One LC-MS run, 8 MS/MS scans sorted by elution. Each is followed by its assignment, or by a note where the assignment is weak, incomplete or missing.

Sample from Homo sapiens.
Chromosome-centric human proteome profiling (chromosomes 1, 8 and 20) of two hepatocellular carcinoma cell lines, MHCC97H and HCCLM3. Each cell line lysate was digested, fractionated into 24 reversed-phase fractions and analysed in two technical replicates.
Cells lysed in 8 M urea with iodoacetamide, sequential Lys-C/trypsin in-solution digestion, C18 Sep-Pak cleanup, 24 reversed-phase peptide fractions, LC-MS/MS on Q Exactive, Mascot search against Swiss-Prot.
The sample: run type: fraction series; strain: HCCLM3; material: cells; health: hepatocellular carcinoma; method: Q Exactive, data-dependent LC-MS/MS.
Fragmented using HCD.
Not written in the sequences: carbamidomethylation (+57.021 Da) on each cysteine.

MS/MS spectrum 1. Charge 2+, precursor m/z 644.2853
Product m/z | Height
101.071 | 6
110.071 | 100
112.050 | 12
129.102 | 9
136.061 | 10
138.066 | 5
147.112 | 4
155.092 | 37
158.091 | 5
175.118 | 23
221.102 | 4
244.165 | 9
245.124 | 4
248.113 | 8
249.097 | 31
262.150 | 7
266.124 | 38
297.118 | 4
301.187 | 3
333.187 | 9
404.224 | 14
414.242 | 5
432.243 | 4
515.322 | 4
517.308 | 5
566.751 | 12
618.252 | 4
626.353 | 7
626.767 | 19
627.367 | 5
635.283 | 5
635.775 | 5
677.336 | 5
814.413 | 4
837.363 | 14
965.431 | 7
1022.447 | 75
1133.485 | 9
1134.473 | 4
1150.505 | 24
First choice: HQGQCCIAASR, 99%
Modifications: only the fixed ones
Theoretical neutral mass: 1286.5608 Da
Precursor mass error: -3.7 ppm
Bond coverage: 10 of 10
From protein: Aldehyde dehydrogenase 1A1 (ALDH1A1, P00352)
Location: 298-308
Measured neutral mass: 1286.556 Da
Stretches of unproven order: none
Assignments: imm(H) 110.071, y9 1022.447, b2 266.124, b2-17 249.097, y10 1150.505, y1 175.118, y4 404.224, y7 837.363, y10-18(2+) 566.751, y3 333.187, y10-17 1133.485, b2-18 248.113, y2 262.150, y8 965.431, imm(Q) 101.071, parent-18(2+) 635.283, y5 517.308, parent-17(2+) 635.775, y6 677.336, y1-17 158.091, b5-18(2+) 297.118, y2-17 245.124

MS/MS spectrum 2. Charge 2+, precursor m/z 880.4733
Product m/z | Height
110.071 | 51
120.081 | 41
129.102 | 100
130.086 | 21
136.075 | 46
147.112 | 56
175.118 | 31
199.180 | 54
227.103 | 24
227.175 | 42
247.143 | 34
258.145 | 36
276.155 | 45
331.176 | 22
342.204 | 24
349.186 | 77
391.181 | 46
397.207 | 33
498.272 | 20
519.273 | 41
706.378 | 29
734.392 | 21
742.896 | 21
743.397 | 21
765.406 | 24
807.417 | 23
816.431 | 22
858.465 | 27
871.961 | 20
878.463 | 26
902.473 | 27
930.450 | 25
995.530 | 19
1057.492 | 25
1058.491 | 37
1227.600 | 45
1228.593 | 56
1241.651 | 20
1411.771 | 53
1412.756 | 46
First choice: KGYPEVALHFVKDEK, 99%
Modifications: none
Theoretical neutral mass: 1758.9305 Da
Precursor mass error: +0.9 ppm
Bond coverage: 8 of 14
From protein: Coatomer subunit alpha (COPA, P53621)
Location: 632-646
Measured neutral mass: 1758.932 Da
Stretches of unproven order: G2-Y3, P4-L8, F10-V11
Assignments: y1-18 129.102, b3 349.186, y1 147.112, y12 1411.771, imm(H) 110.071, imm(Y) 136.075, y3 391.181, y2 276.155, y4 519.273, imm(F) 120.081, y2-18 258.145, internal FV 247.143, internal PEVA 397.207, y12(2+) 706.378, b8 858.465, y7 902.473, internal PE 227.103, y6 765.406, b14(2+) 807.417, b3-18 331.176, y14(2+) 816.431, b13(2+) isotope 743.397, b13(2+) 742.896, y1-17 130.086, b13-17(2+) 734.392, b9(2+) 498.272, parent-17(2+) 871.961, b11 1241.651, b9 995.530

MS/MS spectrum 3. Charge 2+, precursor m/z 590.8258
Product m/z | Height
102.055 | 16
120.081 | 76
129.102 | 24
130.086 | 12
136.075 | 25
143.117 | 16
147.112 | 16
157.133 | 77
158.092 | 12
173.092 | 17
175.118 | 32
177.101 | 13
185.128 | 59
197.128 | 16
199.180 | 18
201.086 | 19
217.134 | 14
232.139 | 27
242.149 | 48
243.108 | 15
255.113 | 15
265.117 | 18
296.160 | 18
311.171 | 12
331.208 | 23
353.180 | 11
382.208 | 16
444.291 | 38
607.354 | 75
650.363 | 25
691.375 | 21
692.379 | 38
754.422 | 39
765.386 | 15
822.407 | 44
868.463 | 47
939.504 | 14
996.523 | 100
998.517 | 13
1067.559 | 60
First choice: IAGANFYIVGR, 99%
Modifications: none
Theoretical neutral mass: 1179.6400 Da
Precursor mass error: -2.5 ppm
Bond coverage: 10 of 10
From protein: Bifunctional 3'-phosphoadenosine 5'-phosphosulfate synthase 2 (PAPSS2, O95340)
Location: 502-512
Measured neutral mass: 1179.637 Da
Stretches of unproven order: none
Assignments: y9 996.523, a2 157.133, imm(F) 120.081, y5 607.354, y10 1067.559, b2 185.128, b3 242.149, y7 868.463, y6 754.422, y4 444.291, y1 175.118, y2 232.139, imm(Y) 136.075, y3 331.208, internal GAN 243.108, y8 939.504, y1-17 158.092

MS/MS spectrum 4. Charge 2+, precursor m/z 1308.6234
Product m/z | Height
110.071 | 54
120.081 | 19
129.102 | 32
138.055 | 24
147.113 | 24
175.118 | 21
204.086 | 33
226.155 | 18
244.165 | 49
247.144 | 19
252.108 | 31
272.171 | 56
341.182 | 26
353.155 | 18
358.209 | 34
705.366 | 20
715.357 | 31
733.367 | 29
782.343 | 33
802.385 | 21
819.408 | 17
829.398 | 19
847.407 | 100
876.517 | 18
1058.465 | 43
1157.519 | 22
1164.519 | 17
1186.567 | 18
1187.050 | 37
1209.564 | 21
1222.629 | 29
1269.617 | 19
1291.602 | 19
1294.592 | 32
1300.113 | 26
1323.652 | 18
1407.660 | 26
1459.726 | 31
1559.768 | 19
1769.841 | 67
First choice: VFTFTHNPHQLHVFETCYNPK, 99%
Modifications: only the fixed ones
Theoretical neutral mass: 2615.2380 Da
Precursor mass error: -2.2 ppm
Bond coverage: 11 of 20
From protein: WD repeat domain phosphoinositide-interacting protein 3 (WDR45B, Q5MNZ6)
Location: 122-142
Measured neutral mass: 2615.232 Da
Stretches of unproven order: V1-F2, T3-H6, P8-Q10, F14-E15, T16-Y18
Assignments: b7 847.407, y14 1769.841, imm(H) 110.071, y2 244.165, y8 1058.465, b19(2+) 1187.050, y3 358.209, y6 782.343, y10 1294.592, y1-18 129.102, b6-18 715.357, b12 1459.726, internal HN 252.108, b6 733.367, parent-17(2+) 1300.113, y11 1407.660, y3-17 341.182, y1 147.113, y9 1157.519, b10 1209.564, a6 705.366, b7-18 829.398, imm(F) 120.081, b2 247.144, y2-18 226.155, internal THN 353.155, a7 819.408

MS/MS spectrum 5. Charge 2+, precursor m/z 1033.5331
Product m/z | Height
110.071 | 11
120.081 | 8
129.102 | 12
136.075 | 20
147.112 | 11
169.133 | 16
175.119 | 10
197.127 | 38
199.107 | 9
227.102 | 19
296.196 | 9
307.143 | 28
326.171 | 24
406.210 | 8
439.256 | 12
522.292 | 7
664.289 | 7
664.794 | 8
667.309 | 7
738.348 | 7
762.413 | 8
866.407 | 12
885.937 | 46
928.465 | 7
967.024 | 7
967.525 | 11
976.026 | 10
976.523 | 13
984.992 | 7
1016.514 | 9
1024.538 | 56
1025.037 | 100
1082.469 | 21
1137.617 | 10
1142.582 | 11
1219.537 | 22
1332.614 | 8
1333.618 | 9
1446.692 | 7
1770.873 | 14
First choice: VPVPEVLLHSEGAASSSVCK, 99%
Modifications: only the fixed ones
Theoretical neutral mass: 2065.0514 Da
Precursor mass error: +0.1 ppm
Bond coverage: 12 of 19
From protein: Integrator complex subunit 1 (INTS1, Q8N201)
Location: 1815-1834
Measured neutral mass: 2065.052 Da
Stretches of unproven order: V1-P2, P4-E5, V6-L7, S10-E11, G12-A13
Assignments: parent-17(2+) 1025.037, parent-18(2+) 1024.538, y17(2+) 885.937, b2 197.127, y2 307.143, internal VPE 326.171, y12 1219.537, y11 1082.469, internal PE 227.102, a2 169.133, y17 1770.873, y1-18 129.102, y9 866.407, internal PEVL 439.256, imm(H) 110.071, y1 147.112, internal PE-28 199.107, y13 isotope 1333.618, b3 296.196, y13 1332.614, y3 406.210, y6 667.309, y7 738.348, b5 522.292

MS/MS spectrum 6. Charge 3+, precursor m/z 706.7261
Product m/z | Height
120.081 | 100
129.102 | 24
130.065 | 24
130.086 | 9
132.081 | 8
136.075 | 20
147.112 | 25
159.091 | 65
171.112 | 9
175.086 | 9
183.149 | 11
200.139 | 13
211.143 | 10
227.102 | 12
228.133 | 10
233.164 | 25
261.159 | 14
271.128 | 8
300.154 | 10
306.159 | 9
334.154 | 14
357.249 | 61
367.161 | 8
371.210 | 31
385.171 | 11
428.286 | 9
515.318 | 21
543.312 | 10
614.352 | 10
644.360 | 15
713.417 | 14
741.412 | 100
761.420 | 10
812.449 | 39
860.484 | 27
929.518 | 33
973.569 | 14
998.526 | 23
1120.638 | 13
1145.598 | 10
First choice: KKEDLVFIFWAPESAPLK, 99%
Modifications: none
Theoretical neutral mass: 2117.1561 Da
Precursor mass error: +0.2 ppm
Bond coverage: 13 of 17
Measured neutral mass: 2117.156 Da
Stretches of unproven order: E3-L5, P16-L17
Assignments: y7 741.412, imm(F) 120.081, imm(W) 159.091, y3 357.249, y8 812.449, y7(2+) 371.210, b7 860.484, y1 147.112, internal FI-28 233.164, b2(2+) 129.102, y9 998.526, y5 515.318, y6 644.360, b6 713.417, b8 973.569, internal FI 261.159, internal FW 334.154, b9 1120.638, internal PE 227.102, internal PL-28 183.149, internal APES 385.171, internal PL 211.143, b5 614.352, y10 1145.598, y1-17 130.086, internal FW-28 306.159, y4 428.286

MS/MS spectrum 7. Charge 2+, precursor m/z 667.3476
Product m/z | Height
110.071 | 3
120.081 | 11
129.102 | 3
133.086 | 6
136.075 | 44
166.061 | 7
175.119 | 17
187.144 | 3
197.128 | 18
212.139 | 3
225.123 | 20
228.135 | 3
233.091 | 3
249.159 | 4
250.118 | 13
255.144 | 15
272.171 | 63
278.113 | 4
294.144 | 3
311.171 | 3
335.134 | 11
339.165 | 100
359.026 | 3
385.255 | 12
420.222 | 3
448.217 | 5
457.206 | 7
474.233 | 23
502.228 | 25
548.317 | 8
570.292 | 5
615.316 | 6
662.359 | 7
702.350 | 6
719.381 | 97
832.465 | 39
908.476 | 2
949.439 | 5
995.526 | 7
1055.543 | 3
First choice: [Gln->pyro-Glu]-QLNYLGNYIPR, 99%
Modifications: cyclisation to pyroglutamate on the N-terminus
Theoretical neutral mass: 1332.6826 Da
Precursor mass error: -1.5 ppm
Bond coverage: 9 of 10
From protein: Procollagen-lysine,2-oxoglutarate 5-dioxygenase 1 (PLOD1, Q02809)
Location: 249-259
Measured neutral mass: 1332.681 Da
Stretches of unproven order: Q1-L2
Assignments: b3 339.165, y6 719.381, y2 272.171, imm(Y) 136.075, y7 832.465, b4 502.228, a4 474.233, b2 225.123, a2 197.128, y1 175.119, y2-17 255.144, internal NY-28 250.118, y3 385.255, internal GNY 335.134, y4 548.317, y5 662.359, y8 995.526, y6-17 702.350, b5 615.316, b8 949.439, internal NYLG 448.217, internal NY 278.113, internal LN 228.135, a3 311.171

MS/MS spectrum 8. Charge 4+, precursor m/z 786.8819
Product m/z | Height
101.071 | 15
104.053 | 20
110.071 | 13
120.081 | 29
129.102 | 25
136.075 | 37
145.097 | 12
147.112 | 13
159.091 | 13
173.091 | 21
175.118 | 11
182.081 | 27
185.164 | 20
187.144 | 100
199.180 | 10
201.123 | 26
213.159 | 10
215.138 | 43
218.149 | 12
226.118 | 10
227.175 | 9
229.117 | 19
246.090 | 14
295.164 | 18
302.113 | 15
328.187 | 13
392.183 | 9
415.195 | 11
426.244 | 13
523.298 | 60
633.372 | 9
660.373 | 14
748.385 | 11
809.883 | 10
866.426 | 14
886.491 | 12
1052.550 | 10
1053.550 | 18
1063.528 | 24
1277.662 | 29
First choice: DADLEN[Deamidated]KLVDWIILQCAEDIEHPPPGR, 50%; DADLENKLVDWIILQCAEDIEHPPPGR isolated at M+1, 10%; something else, 40%
The extra dalton could be deamidation or an isotope peak.
Measured neutral mass: 3143.498 Da
Assignments (first sequence): y5 523.298, imm(Q) 101.071, y15(2+) 866.426, imm(W) 159.091, y4 426.244, imm(H) 110.071, y1 175.118, y14(2+) 809.883